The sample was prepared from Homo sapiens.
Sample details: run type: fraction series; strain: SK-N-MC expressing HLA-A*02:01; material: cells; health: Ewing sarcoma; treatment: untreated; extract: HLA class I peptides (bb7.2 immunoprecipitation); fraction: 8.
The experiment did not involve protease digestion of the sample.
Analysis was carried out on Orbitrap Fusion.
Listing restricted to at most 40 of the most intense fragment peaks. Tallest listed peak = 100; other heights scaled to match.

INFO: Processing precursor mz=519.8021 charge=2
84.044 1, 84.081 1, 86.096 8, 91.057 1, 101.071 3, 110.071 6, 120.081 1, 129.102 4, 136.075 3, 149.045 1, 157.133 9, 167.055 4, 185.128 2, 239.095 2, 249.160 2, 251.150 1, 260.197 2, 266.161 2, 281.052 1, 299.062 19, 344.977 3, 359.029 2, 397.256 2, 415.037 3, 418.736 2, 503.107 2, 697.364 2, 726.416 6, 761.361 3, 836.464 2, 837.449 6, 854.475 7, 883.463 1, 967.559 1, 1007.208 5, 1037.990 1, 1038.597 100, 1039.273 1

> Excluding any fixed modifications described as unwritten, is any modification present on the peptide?
No, nothing to report.

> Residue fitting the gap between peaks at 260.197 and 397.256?
The gap amounts to 137.059; the matching residue is histidine (H) at residue mass 137.059.

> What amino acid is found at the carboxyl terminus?
L/I (leucine or isoleucine).

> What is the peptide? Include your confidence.
* ALQSELHKL (high)

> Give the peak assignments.
imm(E-H2O) = 84.044 | imm(K-NH3) = 84.081 | imm(L/I) = 86.096 | imm(Q) = 101.071 | imm(H) = 110.071 | a2 = 157.133 | b2 = 185.128 | y2 = 260.197 | y3 = 397.256 | y7-H2O(2+) = 418.736 | y6 = 726.416 | y7-H2O = 836.464 | y7-NH3 = 837.449 | y7 = 854.475 | y8 = 967.559 | precursor = 1038.597

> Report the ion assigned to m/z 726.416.
The peak at m/z 726.416 is the ion y6, which here means the last 6 residues (SELHKL), charge 1+.

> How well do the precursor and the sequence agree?
The calculated m/z equals 519.8007; accordingly, the error equals +2.6 ppm.

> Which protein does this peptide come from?
Probable E3 ubiquitin-protein ligase HECTD4 (HECTD4, Q9Y4D8), residues 2792 to 2800.

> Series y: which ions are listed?
y2, y3, y6, y7 and y8.